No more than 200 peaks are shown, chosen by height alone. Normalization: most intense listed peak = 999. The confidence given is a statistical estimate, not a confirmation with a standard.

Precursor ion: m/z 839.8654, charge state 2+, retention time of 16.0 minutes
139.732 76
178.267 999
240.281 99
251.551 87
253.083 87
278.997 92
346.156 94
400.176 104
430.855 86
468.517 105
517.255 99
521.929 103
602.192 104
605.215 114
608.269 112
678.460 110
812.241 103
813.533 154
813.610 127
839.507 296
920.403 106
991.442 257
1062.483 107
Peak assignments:
y8: 920.403
y9: 991.442
y10: 1062.483
Possible sequences:
1) EQGSNTAAENTGTNER - 60%
Measured neutral mass: 1677.716 Da

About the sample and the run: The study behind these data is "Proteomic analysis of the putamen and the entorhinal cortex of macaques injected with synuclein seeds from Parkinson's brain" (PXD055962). Baboons were injected in the striatum with small or large alpha-synuclein proteopathic seeds purified from Parkinson's disease brains to study prion-like spreading in primates. Proteomics of the putamen (local) and entorhinal cortex (distant) was performed to assess temporal and spatial responses to seed injection. Recorded for this sample: organism: Papio (baboon). Cleaved with trypsin. Instrument: Orbitrap Fusion Lumos, HCD.